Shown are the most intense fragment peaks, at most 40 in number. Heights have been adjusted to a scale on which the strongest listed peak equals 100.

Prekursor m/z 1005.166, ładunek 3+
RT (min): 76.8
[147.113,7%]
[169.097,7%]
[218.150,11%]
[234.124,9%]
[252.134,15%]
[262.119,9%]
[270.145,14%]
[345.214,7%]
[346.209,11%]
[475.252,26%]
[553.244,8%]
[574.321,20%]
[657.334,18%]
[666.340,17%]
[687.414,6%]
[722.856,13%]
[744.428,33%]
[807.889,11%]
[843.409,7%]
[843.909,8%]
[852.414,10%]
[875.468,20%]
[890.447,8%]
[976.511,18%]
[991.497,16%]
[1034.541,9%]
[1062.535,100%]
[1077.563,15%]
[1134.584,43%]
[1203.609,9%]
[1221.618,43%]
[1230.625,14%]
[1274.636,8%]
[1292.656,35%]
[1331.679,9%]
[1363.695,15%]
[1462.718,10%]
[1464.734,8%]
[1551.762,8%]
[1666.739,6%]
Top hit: NFSVGRQTTAPATMSTAASGTTMGLVEQAK
Probability: 0.99
Other candidates: -
Mods: none; Share of listed intensity explained: 92%; Cleavages seen: 21 of 29; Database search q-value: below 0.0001; From protein: Calcium/calmodulin-dependent protein kinase type II subunit beta (Camk2b, P28652); Taxon: Mus musculus; Neutral mass: 3012.476 Da
Annotated peaks:
b10	1062.535
y12	1221.618
y11	1134.584
y13	1292.656
y7	744.428
y4	475.252
y8	875.468
y5	574.321
y9	976.511
b13-H2O++	657.334
b13++	666.340
b9	991.497
y10	1077.563
int. TAP-H2O	252.134
y14	1363.695
int. TAP	270.145
b12	1230.625
b14-H2O++	722.856
y2	218.150
y3	346.209
b17-H2O++	852.414
b14	1462.718
y12-H2O	1203.609
b13	1331.679
a2	234.124
b2	262.119
a10	1034.541
y13-H2O	1274.636
y15	1464.734
y16	1551.762
b8	890.447
y1	147.113
int. AP	169.097

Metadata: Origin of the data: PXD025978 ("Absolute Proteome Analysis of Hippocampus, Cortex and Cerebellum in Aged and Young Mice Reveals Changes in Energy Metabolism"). Source organism: Mus musculus. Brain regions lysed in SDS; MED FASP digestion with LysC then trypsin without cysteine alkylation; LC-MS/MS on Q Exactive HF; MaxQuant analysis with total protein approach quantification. Experimental condition: strain: C57BL/10J; extract: SDS lysate, MED FASP LysC and trypsin digest. Digestion: trypsin. MS2 spectra: HCD, acquired on Q Exactive HF.